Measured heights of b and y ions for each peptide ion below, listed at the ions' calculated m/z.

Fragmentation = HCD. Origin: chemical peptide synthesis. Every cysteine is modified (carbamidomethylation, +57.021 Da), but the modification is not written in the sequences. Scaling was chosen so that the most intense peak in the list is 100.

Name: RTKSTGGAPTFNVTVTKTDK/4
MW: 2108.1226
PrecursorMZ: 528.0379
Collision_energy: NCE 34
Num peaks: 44
147.113 18 y1
237.145 2 b4(2+)
258.156 4 b2
262.140 5 y2
287.669 3 b5(2+)
296.669 5 y5(2+)
319.842 2 b10(3+)
346.203 5 y6(2+)
363.187 34 y3
380.209 31 b8(2+)
386.251 9 b3
396.727 19 y7(2+)
406.879 3 b12(3+)
428.735 19 b9(2+)
439.902 3 b13(3+)
450.914 12 y12(3+)
473.283 9 b4
473.584 7 b14(3+)
479.259 100 b10(2+)
491.282 19 y4
503.282 6 y9(2+)
552.793 55 b11(2+)
574.331 12 b5
576.817 5 y10(2+)
592.330 60 y5
609.815 80 b12(2+)
627.340 5 y11(2+)
631.352 2 b6
659.349 8 b13(2+)
675.867 14 y12(2+)
688.374 6 b7
691.398 47 y6
709.873 1 b14(2+)
711.385 1 y13(2+)
759.411 36 b8
768.407 1 y15(2+)
792.446 72 y7
891.515 11 y8
957.511 4 b10
1005.557 6 y9
1104.580 2 b11
1152.626 2 y10
1218.623 2 b12
1253.674 1 y11

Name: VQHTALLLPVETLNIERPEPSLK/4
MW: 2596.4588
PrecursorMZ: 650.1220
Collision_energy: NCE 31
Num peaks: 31
147.113 6 y1
260.197 2 y2
325.685 1 b6(2+)
365.193 2 b3
382.227 3 b7(2+)
438.769 1 b8(2+)
444.282 16 y4
466.241 2 b4
487.295 1 b9(2+)
534.806 2 y9(2+)
537.278 6 b5
574.653 56 y15(3+)
591.828 5 y10(2+)
612.347 3 y16(3+)
648.370 6 y11(2+)
650.362 32 b6
670.377 6 y6
698.893 16 y12(2+)
763.415 100 y13(2+)
765.438 7 b14(2+)
812.949 28 y14(2+)
826.478 5 y7
861.475 87 y15(2+)
876.530 18 b8
918.017 2 y16(2+)
955.521 5 y8
1068.605 2 y9
1182.648 8 y10
1295.732 2 y11
1396.779 2 y12
1525.822 2 y13

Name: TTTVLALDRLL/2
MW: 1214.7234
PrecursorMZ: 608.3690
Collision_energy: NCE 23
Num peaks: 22
132.102 8 y1
203.103 31 b2
245.186 17 y2
304.150 12 b3
401.287 9 y3
403.219 36 b4
407.263 3 y7(2+)
456.797 2 y8(2+)
486.280 56 b9(2+)
507.321 14 y9(2+)
516.314 64 y4
542.822 29 b10(2+)
557.845 2 y10(2+)
587.340 18 b6
629.398 58 y5
700.435 100 y6
813.519 77 y7
815.451 2 b8
912.588 16 y8
971.552 26 b9
1013.635 27 y9
1084.636 8 b10

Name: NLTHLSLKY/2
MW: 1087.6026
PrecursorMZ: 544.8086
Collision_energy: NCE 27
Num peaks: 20
182.081 52 y1
228.134 57 b2
310.176 52 y2
329.182 15 b3
333.682 1 b6(2+)
380.721 12 y6(2+)
423.260 9 y3
431.245 54 y7(2+)
454.272 29 b8(2+)
466.241 24 b4
487.787 27 y8(2+)
510.292 30 y4
579.325 42 b5
623.376 29 y5
666.357 46 b6
760.435 50 y6
779.441 66 b7
861.483 100 y7
907.536 15 b8
974.567 3 y8

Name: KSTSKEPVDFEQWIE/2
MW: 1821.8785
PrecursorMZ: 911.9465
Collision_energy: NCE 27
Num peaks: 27
148.060 4 y1
159.095 21 immonium W
216.134 4 b2
261.145 19 y2
317.182 3 b3
404.214 2 b4
447.224 14 y3
486.753 2 b9(2+)
532.309 12 b5
560.288 2 b10(2+)
575.282 6 y4
624.809 8 b11(2+)
661.352 32 b6
688.838 60 b12(2+)
704.325 5 y5
758.404 3 b7
781.878 100 b13(2+)
838.420 76 b14(2+)
847.899 2 y14(2+)
851.393 3 y6
857.473 14 b8
972.500 18 b9
1119.568 7 b10
1162.542 10 y9
1248.611 13 b11
1376.669 19 b12
1562.749 2 b13

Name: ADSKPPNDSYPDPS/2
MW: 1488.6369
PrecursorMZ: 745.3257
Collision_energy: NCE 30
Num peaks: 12
187.071 2 b2
203.103 100 y2
318.130 5 y3
402.198 5 b4
415.182 25 y4
499.251 2 b5
578.246 3 y5
825.374 3 b8
912.406 4 b9
1075.469 18 b10
1088.453 10 y10
1287.549 17 b12

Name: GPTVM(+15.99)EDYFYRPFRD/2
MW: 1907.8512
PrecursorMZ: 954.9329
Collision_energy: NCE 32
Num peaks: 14
155.081 16 b2
256.129 40 b3
290.146 3 y2
355.198 7 b4
437.214 3 y3
534.267 41 y4
582.285 100 y8(2+)
639.799 23 y9(2+)
704.320 6 y10(2+)
827.372 3 y12(2+)
888.414 12 b14(2+)
1163.563 27 y8
1278.590 4 y9
1375.599 6 b11

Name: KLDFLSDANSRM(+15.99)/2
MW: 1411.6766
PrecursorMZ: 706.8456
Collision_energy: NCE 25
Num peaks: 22
166.053 9 y1
242.186 29 b2
322.154 2 y2
357.213 56 b3
409.186 7 y3
504.282 21 b4
523.229 9 y4
528.743 2 y9(2+)
594.266 43 y5
617.366 44 b5
624.323 26 b11(2+)
642.798 4 y11(2+)
704.398 11 b6
709.293 30 y6
796.325 100 y7
819.425 27 b7
890.462 6 b8
909.409 44 y8
1004.505 4 b9
1056.478 35 y9
1171.505 52 y10
1284.589 20 y11

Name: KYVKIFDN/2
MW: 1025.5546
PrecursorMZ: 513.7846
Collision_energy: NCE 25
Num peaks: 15
133.061 11 y1
248.088 5 y2
292.166 14 b2
390.244 5 b6(2+)
391.234 16 b3
395.156 14 y3
447.758 35 b7(2+)
508.240 5 y4
519.329 5 b4
632.413 11 b5
636.335 19 y5
735.404 62 y6
779.481 14 b6
894.508 11 b7
898.467 100 y7

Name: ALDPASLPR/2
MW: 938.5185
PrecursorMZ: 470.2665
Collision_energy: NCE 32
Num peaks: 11
175.119 2 y1
185.128 28 b2
272.172 8 y2
300.155 13 b3
320.692 51 y6(2+)
378.206 5 y7(2+)
385.256 5 y3
472.288 26 y4
543.325 25 y5
640.378 100 y6
755.405 29 y7

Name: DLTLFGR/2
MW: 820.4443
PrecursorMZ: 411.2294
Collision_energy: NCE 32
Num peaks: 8
175.119 12 y1
229.118 20 b2
232.140 11 y2
246.650 1 y4(2+)
330.166 6 b3
379.209 58 y3
492.293 44 y4
593.341 100 y5

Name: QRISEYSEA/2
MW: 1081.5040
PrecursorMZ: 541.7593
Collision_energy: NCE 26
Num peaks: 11
219.098 14 y2
285.167 7 b2
306.130 21 y3
389.198 14 b6(2+)
398.251 7 b3
432.714 14 b7(2+)
614.326 50 b5
777.389 100 b6
864.421 100 b7
954.453 7 y8
993.464 21 b8

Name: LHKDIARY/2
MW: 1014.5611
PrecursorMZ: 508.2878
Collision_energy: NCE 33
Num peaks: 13
182.081 5 y1
251.150 59 b2
338.182 2 y2
379.245 3 b3
383.216 3 y6(2+)
409.219 6 y3
417.751 2 b7(2+)
451.746 76 y7(2+)
494.272 2 b4
522.303 21 y4
637.330 43 y5
765.425 100 y6
902.484 4 y7

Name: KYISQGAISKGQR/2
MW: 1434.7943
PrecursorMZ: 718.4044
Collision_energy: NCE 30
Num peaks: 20
175.119 14 y1
292.166 18 b2
360.199 17 y3
405.250 39 b3
488.294 11 y4
492.282 10 b4
516.283 13 y10(2+)
572.825 40 y11(2+)
575.326 30 y5
620.340 10 b5
654.357 33 y12(2+)
688.410 20 y6
748.399 7 b7
759.447 15 y7
816.469 68 y8
861.483 10 b8
944.527 33 y9
1031.559 100 y10
1144.643 49 y11
1307.707 17 y12